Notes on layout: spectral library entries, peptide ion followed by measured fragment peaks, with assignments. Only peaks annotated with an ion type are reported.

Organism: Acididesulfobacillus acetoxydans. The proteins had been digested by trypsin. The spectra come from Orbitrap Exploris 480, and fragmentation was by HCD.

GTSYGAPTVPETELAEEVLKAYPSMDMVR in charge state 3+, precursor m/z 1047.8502
136.08 14 imm. Y
159.08 4 b2
175.12 5 y1
181.10 12 int(PT-18)
199.11 10 int(PT)
223.11 4 int(SY-28)
228.10 12 b3-18
251.10 3 int(SY)
280.17 12 int(PTV-18)
298.18 4 int(PTV)
308.13 10 int(SYG)
346.14 4 int(DMV)
379.16 4 int(SYGA)
391.16 3 b4-18
405.23 6 y3
448.19 3 b5-18
457.19 5 int(PETE)
509.23 11 a6
519.22 32 b6-18
537.23 9 b6
816.40 9 b9-18
834.41 5 b9
835.39 34 y7
998.45 31 y8
1041.52 5 y18^2
1069.48 30 y9
1146.07 3 y20-17^2
1154.57 100 y20^2
1197.58 18 y10
1204.10 12 y21^2
1254.62 7 y22^2
1294.15 6 y23-18^2
1303.16 91 y23^2
1310.67 19 y11
1338.68 9 y24^2
1367.19 9 y25^2
1367.69 18 y25^2 13C
1409.73 6 y12
1538.78 5 y13
1667.83 5 y14
1738.85 5 y15
How sure: 0.99

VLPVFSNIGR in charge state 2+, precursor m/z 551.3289
120.08 18 imm. F
169.13 55 int(PV-28)
175.12 13 y1
185.17 28 a2
197.13 32 int(PV)
213.16 13 b2
445.25 65 y8^2
546.30 17 y5
693.37 100 y6
792.44 23 y7
870.51 34 b8
889.50 70 y8
How sure: 0.99

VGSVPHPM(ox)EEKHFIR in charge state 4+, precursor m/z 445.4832
110.07 23 imm. H
129.10 60 a2
157.10 16 b2
175.12 64 y1
226.12 20 b3-18
286.67 25 y4^2
288.20 60 y2
325.19 9 b4-18
343.20 8 b4
418.25 61 y3-17
447.22 9 y10^3
479.58 54 y11^3
512.60 9 y12^3
560.62 16 y14^3
560.96 19 y14^3 13C
569.81 41 y9-64^2
572.33 28 y4
601.81 100 y9^2
638.34 9 y10-64^2
670.34 23 y10^2
718.86 56 y11^2
958.52 14 y7
1138.61 19 y9-64
1202.62 25 y9
How sure: 0.99

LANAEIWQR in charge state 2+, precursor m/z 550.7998
102.06 7 imm. E
157.13 64 a2
158.09 12 y1-17
175.12 25 y1
185.13 50 b2
257.13 5 int(ANA)
299.17 20 b3
303.18 10 y2
315.13 9 int(NAE)
370.21 6 b4
386.17 5 int(ANAE)
472.23 5 y3-17
482.23 5 b5-17
489.26 58 y3
499.25 7 b5
602.34 66 y4
713.38 7 y5-18
731.39 89 y5
802.43 61 y6
899.45 21 y7-17
916.47 100 y7
970.48 17 y8-17
987.51 48 y8
How sure: 0.99